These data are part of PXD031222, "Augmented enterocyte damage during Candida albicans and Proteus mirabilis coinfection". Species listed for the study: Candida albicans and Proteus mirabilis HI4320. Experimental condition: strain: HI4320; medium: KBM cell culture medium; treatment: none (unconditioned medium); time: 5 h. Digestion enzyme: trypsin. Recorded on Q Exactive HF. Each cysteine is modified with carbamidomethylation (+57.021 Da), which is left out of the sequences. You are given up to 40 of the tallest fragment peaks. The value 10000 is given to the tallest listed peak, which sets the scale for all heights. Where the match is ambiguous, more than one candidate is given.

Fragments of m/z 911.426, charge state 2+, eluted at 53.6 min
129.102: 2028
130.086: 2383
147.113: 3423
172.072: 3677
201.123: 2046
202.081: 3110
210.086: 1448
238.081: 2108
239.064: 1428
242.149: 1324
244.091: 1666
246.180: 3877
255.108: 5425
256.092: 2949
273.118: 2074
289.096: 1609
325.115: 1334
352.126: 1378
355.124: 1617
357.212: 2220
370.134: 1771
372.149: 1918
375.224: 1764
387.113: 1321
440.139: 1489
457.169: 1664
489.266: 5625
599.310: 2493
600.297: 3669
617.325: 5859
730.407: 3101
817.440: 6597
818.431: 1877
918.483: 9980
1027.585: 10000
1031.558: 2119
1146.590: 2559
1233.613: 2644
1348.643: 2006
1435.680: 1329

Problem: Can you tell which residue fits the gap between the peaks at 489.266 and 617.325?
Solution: That is a gap of 128.059, so it matches glutamine (Q) (residue mass 128.059).

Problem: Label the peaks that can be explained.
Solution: y8 = 918.483, y7 = 817.440, y5 = 617.325, y4 = 489.266, b3-H2O = 255.108, y2 = 246.180, b2 = 172.072, y5-NH3 = 600.297, y1 = 147.113, int. NS = 202.081, y6 = 730.407, b3-NH3 = 256.092, y11 = 1233.613, y10 = 1146.590, y5-H2O = 599.310, y1-NH3 = 130.086, y3-H2O = 357.212, y9 = 1031.558, b3 = 273.118, int. SI = 201.123, y1-H2O = 129.102, y12 = 1348.643, int. QNE = 372.149, b4-NH3 = 370.134, y3 = 375.224, int. NE = 244.091, b5-NH3 = 457.169, y13 = 1435.680, int. IQ = 242.149

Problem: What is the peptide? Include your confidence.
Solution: NGTNSN[+0.9840]SDITSIQNEVK (98%)

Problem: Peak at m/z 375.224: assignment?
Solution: You are looking at y3 at m/z 375.224, which corresponds to the last 3 residues (EVK), charge 1+.

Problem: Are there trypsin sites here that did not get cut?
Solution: Missed sites: 0.

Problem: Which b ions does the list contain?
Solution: b2 and b3.

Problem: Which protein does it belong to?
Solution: Flagellin 1 (fliC1, P42272, Proteus mirabilis), residues 101 to 117 (not unique: other genes encoding it, 1).